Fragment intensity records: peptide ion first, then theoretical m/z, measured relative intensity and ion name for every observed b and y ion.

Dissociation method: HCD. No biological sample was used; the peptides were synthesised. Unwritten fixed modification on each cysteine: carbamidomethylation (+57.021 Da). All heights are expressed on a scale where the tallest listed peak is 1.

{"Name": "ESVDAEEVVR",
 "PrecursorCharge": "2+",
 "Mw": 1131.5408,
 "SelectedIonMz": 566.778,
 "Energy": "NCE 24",
 "masses": [175.119,217.082,274.187,316.150,351.693,373.256,409.206,431.177,458.740,502.298,631.341,702.378,760.300,817.405,916.473,1003.505],
 "heights": [0.18,0.14,0.19,0.03,0.01,0.17,0.04,0.03,0.15,0.41,0.64,0.53,0.01,1.00,0.26,0.04],
 "assignment": ["y1","b2","y2","b3","y6++","y3","y7++","b4","y8++","y4","y5","y6","b7","y7","y8","y9"]}

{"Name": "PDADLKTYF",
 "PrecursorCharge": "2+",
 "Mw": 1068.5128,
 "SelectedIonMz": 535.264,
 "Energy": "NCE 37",
 "masses": [166.086,213.087,284.124,329.150,371.193,399.151,430.197,452.724,512.235,558.292,640.330,671.376,741.378,786.403,857.440,904.441,972.467],
 "heights": [0.39,1.00,0.29,0.32,0.08,0.99,0.04,0.02,0.31,0.30,0.11,0.13,0.10,0.04,0.06,0.02,0.10],
 "assignment": ["y1","b2","b3","y2","b7++","b4","y3","b8++","b5","y4","b6","y5","b7","y6","y7","b8","y8"]}

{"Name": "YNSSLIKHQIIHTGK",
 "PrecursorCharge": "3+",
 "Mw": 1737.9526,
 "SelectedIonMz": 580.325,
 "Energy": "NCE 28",
 "masses": [147.113,204.134,278.114,305.182,365.146,398.737,442.241,467.267,472.253,531.314,536.283,555.325,565.262,587.856,592.825,644.398,649.367,668.409,687.914,717.896,731.430,768.420,788.452,796.468,796.931,806.441,933.526,1061.621],
 "heights": [0.11,0.05,0.28,0.08,0.05,0.03,0.06,0.07,0.02,0.08,0.06,0.07,0.02,0.16,0.02,0.13,0.02,0.06,0.27,0.02,1.00,0.01,0.42,0.04,0.02,0.02,0.09,0.02],
 "assignment": ["y1","y2","b2","y3","b3","y7++","y4","y8++","b8++","y9++","b9++","y5","b5","y10++","b10++","y11++","b11++","y6","y12++","b12++","y13++","b13++","y14++","y7","b14++","b7","y8","y9"]}

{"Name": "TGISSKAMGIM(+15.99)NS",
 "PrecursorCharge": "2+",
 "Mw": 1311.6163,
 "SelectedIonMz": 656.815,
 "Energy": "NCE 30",
 "masses": [106.050,159.076,220.093,272.160,359.193,367.128,417.213,446.225,473.755,480.212,537.234,547.273,574.320,604.294,645.357,668.274,739.311,776.397,833.419,867.406,946.503,954.438,1041.470,1093.538,1154.554,1211.576],
 "heights": [0.05,0.47,0.73,0.54,0.26,0.85,0.03,0.07,0.12,0.05,0.12,0.26,0.18,0.08,0.37,0.19,0.07,0.54,0.44,0.14,0.92,0.30,1.00,0.37,0.06,0.03],
 "assignment": ["y1","b2","y2","b3","b4","y3","b9++","b5","b10++","y4","y5","b11++","b6","b12++","b7","y6","y7","b8","b9","y8","b10","y9","y10","b11","y11","y12"]}

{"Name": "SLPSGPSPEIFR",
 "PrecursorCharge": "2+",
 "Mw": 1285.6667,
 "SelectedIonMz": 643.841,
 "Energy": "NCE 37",
 "masses": [175.119,201.123,298.176,322.187,374.703,423.229,435.271,451.740,543.783,564.314,661.367,748.399,845.452,902.473,989.505,1086.558],
 "heights": [0.10,0.07,0.01,0.07,0.02,0.10,0.11,0.04,0.26,0.04,0.53,0.17,0.46,0.79,1.00,0.40],
 "assignment": ["y1","b2","b3","y2","y6++","y7++","y3","y8++","y10++","y4","y5","y6","y7","y8","y9","y10"]}

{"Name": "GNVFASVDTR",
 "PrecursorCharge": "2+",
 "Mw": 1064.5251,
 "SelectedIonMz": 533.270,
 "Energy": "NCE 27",
 "masses": [172.072,175.119,271.140,276.167,391.194,398.203,418.208,447.738,489.246,490.262,577.294,648.331,795.400,894.468],
 "heights": [0.62,0.04,0.45,0.09,0.08,0.03,0.06,0.03,0.06,0.11,0.53,0.89,1.00,0.10],
 "assignment": ["b2","y1","b3","y2","y3","y7++","b4","y8++","b5","y4","y5","y6","y7","y8"]}

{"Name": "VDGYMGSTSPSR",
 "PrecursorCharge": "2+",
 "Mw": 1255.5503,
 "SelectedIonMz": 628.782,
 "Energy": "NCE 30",
 "masses": [175.119,215.103,272.124,359.204,411.692,435.187,446.236,493.224,547.283,566.228,579.248,634.315,691.337,822.377,985.441,1042.462,1157.489],
 "heights": [0.03,0.17,0.25,0.11,0.02,0.08,0.12,0.01,0.13,0.02,0.02,0.18,1.00,0.82,0.08,0.26,0.18],
 "assignment": ["y1","b2","b3","y3","y8++","b4","y4","y9++","y5","b5","y11++","y6","y7","y8","y9","y10","y11"]}

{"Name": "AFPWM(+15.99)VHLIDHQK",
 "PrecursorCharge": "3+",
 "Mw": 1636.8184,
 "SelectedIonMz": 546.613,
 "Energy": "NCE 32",
 "masses": [147.113,219.113,275.171,377.216,412.230,445.746,502.245,527.257,568.798,640.341,661.837,710.364,753.425,890.484,989.553,1136.588],
 "heights": [0.15,0.30,0.11,0.05,0.36,0.06,0.02,0.17,0.19,0.31,0.51,1.00,0.21,0.23,0.14,0.11],
 "assignment": ["y1","b2","y2","y6++","y3","y7++","b4","y4","y9++","y5","y10++","y11++","y6","y7","y8","y9"]}

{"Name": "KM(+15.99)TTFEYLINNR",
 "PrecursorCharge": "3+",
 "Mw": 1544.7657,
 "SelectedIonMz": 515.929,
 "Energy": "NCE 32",
 "masses": [175.119,258.648,276.138,289.162,315.190,377.676,403.205,478.233,516.289,625.301,629.373,754.344,792.436,917.407,921.479,1030.491],
 "heights": [0.05,0.03,0.02,0.04,0.02,0.01,0.36,0.05,1.00,0.08,0.28,0.20,0.14,0.14,0.01,0.04],
 "assignment": ["y1","y4++","b2","y2","y5++","b6++","y3","b4","y4","b5","y5","b6","y6","b7","y7","b8"]}

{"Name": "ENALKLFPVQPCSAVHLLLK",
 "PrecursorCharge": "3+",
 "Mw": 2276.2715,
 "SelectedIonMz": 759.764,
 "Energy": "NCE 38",
 "masses": [147.113,244.093,260.197,315.130,373.281,428.214,486.365,520.800,556.309,569.326,623.424,669.393,722.492,793.529,816.461,880.561,913.514,1009.548,1012.583,1040.592,1137.645,1140.641],
 "heights": [0.27,0.32,0.28,0.69,0.19,0.21,0.21,0.06,0.08,0.20,0.58,0.42,0.17,0.11,0.56,0.34,0.05,0.03,0.16,0.22,1.00,0.07],
 "assignment": ["y1","b2","y2","b3","y3","b4","y4","y9++","b5","y10++","y5","b6","y6","y7","b7","y8","b8","b18++","b9","y9","y10","b10"]}

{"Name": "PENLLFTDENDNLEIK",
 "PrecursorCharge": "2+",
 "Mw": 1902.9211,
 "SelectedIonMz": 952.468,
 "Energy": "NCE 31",
 "masses": [147.113,227.103,260.197,341.146,389.239,454.230,502.324,567.314,616.366,714.382,731.393,845.436,930.457,974.479,1089.506,1173.542,1190.554,1288.569,1337.622,1450.706,1563.790,1677.833],
 "heights": [0.11,0.40,0.15,1.00,0.08,0.68,0.06,0.23,0.18,0.11,0.08,0.12,0.04,0.14,0.19,0.04,0.40,0.04,0.64,0.26,0.05,0.07],
 "assignment": ["y1","b2","y2","b3","y3","b4","y4","b5","y5","b6","y6","y7","b8","y8","y9","b10","y10","b11","y11","y12","y13","y14"]}

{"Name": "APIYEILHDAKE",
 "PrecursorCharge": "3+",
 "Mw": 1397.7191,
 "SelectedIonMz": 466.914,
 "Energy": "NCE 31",
 "masses": [148.060,169.097,276.155,282.181,300.143,347.193,356.685,413.227,462.219,477.748,526.774,559.280,574.287,599.278,615.822,664.348,687.371,712.362,825.446,954.489,1052.541,1117.552],
 "heights": [0.23,0.35,0.10,0.04,0.17,0.20,0.08,0.13,0.20,0.14,0.04,1.00,0.04,0.45,0.37,0.14,0.01,0.25,0.25,0.24,0.01,0.14],
 "assignment": ["y1","b2","y2","b3","y5++","y3","y6++","y7++","y4","y8++","b9++","y9++","b5","y5","y10++","y11++","b6","y6","y7","y8","b9","y9"]}

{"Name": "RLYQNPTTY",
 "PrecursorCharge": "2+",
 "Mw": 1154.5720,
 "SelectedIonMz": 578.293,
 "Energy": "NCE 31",
 "masses": [182.081,270.192,281.161,283.129,338.182,433.256,437.233,481.229,561.314,675.357,873.458,974.505],
 "heights": [0.21,0.03,0.03,0.26,0.07,0.09,0.02,0.07,0.27,1.00,0.25,0.11],
 "assignment": ["y1","b2","b4++","y2","b5++","b3","b7++","y4","b4","b5","b7","b8"]}